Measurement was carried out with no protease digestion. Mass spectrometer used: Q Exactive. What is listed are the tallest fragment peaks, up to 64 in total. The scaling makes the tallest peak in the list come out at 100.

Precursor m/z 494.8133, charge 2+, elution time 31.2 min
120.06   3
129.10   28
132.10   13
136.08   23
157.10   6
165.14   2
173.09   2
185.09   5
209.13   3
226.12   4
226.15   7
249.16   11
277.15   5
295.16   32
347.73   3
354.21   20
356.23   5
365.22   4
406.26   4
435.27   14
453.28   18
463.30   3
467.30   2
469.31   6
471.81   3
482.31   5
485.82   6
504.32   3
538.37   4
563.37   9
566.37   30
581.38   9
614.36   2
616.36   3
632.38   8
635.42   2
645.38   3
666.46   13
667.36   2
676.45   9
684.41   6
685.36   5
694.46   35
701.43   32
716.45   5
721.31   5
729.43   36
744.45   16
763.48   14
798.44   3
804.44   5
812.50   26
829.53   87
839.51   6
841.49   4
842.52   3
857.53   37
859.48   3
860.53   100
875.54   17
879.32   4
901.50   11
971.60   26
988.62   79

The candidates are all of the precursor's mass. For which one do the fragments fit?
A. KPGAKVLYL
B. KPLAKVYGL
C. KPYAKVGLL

A
Ion types: b and y; matched: 12 for A, 6 for B and 6 for C.

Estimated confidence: confident, 99%
Ion assignments:
132.10 y1+
136.08 immonium Y
209.13 b2-NH3+
226.12 internal PGA
226.15 b2+
277.15 y2-H2O+
295.16 y2+
347.73 b7++
354.21 b4+
356.23 internal GAKV
453.28 internal PGAKV
482.31 b5+
504.32 internal KVLY
563.37 b6-H2O+
566.37 internal PGAKVL
581.38 b6+
635.42 y5+
666.46 a7+
676.45 b7-H2O+
694.46 b7+
763.48 y7+
829.53 a8+
839.51 b8-H2O+
857.53 b8+
860.53 y8+
988.62 parent+